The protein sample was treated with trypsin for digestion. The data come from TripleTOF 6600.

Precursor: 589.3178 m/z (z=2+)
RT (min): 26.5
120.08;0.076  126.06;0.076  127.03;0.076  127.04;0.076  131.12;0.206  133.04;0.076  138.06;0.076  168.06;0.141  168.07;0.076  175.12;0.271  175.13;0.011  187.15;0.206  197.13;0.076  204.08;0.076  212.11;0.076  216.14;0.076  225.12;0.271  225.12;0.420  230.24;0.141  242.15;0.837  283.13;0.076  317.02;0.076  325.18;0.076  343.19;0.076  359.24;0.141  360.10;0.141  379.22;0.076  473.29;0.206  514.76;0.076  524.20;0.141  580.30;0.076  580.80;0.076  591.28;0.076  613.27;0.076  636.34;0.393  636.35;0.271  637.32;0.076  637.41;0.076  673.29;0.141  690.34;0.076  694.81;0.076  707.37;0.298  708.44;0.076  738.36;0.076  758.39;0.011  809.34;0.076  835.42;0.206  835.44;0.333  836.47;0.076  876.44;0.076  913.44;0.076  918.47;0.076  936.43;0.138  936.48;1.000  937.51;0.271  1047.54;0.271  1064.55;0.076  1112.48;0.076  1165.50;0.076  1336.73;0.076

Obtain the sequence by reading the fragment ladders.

The precursor ion (m/z 589.3178, charge 2+) has a neutral mass of 1176.621 Da.

Reading from the C-terminal end, the y series starts at water plus a proton (19.018):
y1 175.12: +156.10 = R
y3 359.24: +184.12 = a gap, perhaps A + L/I
y4 473.29: +114.05 = N
y5 636.35: +163.06 = Y
y6 707.37: +71.02 = A
y7 835.44: +128.07 = Q
y8 936.48: +101.04 = T
y9 1064.55: +128.07 = Q
From the last y ion up to MH+: 113.08 = L/I

b-ion ladder, read starting at the N-terminus, from a single proton (1.007):
b2 242.15: +241.14 = a gap, perhaps L/I + Q
b3 343.19: +101.04 = T

Combined: LQTQAYN(184.12 Da)R. These steps give only the mass of each gap. L is written for L/I.

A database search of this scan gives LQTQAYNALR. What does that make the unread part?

AL weighs 184.121, for the gap of 184.12.
Calculated mass 1176.625 Da; observed 1176.621 Da.

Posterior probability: 99%
Explained peaks: 175.12 (y1); 359.24 (y3); 473.29 (y4); 636.35 (y5); 707.37 (y6); 835.44 (y7); 936.48 (y8); 1064.55 (y9); 242.15 (b2); 343.19 (b3); 690.34 (y6-NH3); 918.47 (y8-H2O); 1047.54 (y9-NH3); 225.12 (b2-NH3); 325.18 (b3-H2O); 580.30 (p-H2O(2+)); 580.80 (p-NH3(2+))